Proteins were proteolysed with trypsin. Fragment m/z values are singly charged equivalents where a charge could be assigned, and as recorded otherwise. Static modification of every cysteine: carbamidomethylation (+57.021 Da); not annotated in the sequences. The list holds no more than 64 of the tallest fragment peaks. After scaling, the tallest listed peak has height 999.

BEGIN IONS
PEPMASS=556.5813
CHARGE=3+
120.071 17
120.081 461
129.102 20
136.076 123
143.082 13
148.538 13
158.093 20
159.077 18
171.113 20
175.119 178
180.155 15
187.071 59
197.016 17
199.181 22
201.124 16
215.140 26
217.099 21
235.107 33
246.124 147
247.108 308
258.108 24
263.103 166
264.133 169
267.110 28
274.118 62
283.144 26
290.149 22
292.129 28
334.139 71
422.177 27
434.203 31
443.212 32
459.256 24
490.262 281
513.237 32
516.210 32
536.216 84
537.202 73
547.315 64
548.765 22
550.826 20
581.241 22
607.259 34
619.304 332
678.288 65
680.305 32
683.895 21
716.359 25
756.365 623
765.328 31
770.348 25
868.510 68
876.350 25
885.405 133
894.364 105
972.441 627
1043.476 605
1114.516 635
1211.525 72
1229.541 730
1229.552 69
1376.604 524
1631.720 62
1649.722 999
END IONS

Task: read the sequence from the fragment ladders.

The precursor's neutral mass is 1666.722 Da, given m/z 556.5813 and charge 3+.

y series from the C-terminal end, starting value H2O + H+ (19.018):
y1 175.119: +156.101 = R
y2 290.149: +115.030 = D
y4 490.262: +200.113 = a gap consistent with L/I + S, or T + V
y5 619.304: +129.042 = E
y6 756.365: +137.061 = H
y7 885.405: +129.040 = E
y8 972.441: +87.036 = S
y9 1043.476: +71.035 = A
y10 1114.516: +71.040 = A
y11 1229.541: +115.025 = D
y12 1376.604: +147.063 = F
From the final y ion to the whole peptide (MH+): 291.13 = a gap consistent with Q + Y

Putting the steps together: [291.13]FDAASEHE[200.113]DR. This is not a full sequence.

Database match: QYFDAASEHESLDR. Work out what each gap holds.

Gap 291.13 -> QY (291.122)
Gap 200.113 -> SL (200.116)
Total: 1666.722 Da calculated, 1666.722 Da from the precursor.

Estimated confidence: very high, 99%
Peak annotations:
imm. F 120.081
imm. Y 136.076
AA internal 143.082
y1-NH3 158.093
AS internal 159.077
y1 175.119
DA internal 187.071
SL internal 201.124
FD-CO internal 235.107
DAA internal 258.108
FD internal 263.103
a2 264.133
EH internal 267.110
b2-H2O 274.118
y2 290.149
b2 292.129
FDA internal 334.139
b3-NH3 422.177
y7-H2O++ 434.203
y7++ 443.212
y4 490.262
y9-H2O++ 513.237
b9-H2O++ 516.210
b4-H2O 536.216
b4-NH3 537.202
b5-H2O 607.259
y5 619.304
b6-H2O 678.288
y6 756.365
b7-H2O 765.328
y13++ 770.348
y7 885.405
b8-H2O 894.364
y8 972.441
y9 1043.476
y10 1114.516
y11-H2O 1211.525
y11 1229.541
y12 1376.604